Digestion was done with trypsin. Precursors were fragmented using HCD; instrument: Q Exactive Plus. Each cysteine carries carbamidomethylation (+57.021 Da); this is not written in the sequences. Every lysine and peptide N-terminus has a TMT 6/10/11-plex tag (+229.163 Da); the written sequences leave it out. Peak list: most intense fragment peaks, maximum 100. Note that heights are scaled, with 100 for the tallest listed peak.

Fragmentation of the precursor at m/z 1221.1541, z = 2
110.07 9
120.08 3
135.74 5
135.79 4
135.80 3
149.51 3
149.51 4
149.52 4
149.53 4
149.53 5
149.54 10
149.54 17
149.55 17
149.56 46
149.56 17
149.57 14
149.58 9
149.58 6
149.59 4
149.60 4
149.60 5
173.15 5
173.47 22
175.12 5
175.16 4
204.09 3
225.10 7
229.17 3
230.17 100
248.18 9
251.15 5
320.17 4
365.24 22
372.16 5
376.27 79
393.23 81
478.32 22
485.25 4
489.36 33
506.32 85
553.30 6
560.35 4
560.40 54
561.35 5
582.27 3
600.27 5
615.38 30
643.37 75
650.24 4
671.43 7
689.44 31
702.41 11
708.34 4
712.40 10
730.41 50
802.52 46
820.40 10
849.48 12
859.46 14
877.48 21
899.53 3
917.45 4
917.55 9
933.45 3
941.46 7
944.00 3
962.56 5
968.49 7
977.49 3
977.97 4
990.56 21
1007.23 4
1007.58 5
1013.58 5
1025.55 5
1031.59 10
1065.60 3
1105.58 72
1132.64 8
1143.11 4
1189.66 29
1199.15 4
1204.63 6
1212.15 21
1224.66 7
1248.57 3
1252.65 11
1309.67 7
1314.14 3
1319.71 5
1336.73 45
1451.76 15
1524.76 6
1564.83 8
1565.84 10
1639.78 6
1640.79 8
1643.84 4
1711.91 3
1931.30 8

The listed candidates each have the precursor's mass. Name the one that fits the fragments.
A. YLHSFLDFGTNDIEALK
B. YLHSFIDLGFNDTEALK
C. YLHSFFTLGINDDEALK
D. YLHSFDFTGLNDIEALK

A, peptide YLHSFLDFGTNDIEALK. Matched fragment ions of the b and y series: 27 for A, 17 for B, 13 for C and 19 for D.

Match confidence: confident, 99%
Interpreted peaks: 376.27: y1; 489.36: y2; 560.40: y3; 689.44: y4; 802.52: y5; 917.55: y6; 1031.59: y7; 1132.64: y8; 1189.66: y9; 1336.73: y10; 1451.76: y11; 1564.83: y12; 1711.91: y13; 968.49: y15^2; 393.23: b1; 506.32: b2; 643.37: b3; 730.41: b4; 877.48: b5; 990.56: b6; 1105.58: b7; 1252.65: b8; 1309.67: b9; 1524.76: b11; 1639.78: b12; 820.40: b12^2; 941.46: b14^2; 671.43: y4-H2O; 899.53: y6-H2O; 1013.58: y7-H2O; 1319.71: y10-NH3; 712.40: b4-H2O; 859.46: b5-H2O; 365.24: a1; 478.32: a2; 615.38: a3; 702.41: a4; 849.48: a5; 1224.66: a8; 1212.15: prec-H2O^2; 225.10: int. HS; 251.15: int. LH; 372.16: int. HSF; 485.25: int. LHSF; 110.07: Imm-H; 120.08: Imm-F; 230.17: whole tag; 1565.84: y12+i; 1640.79: b12+i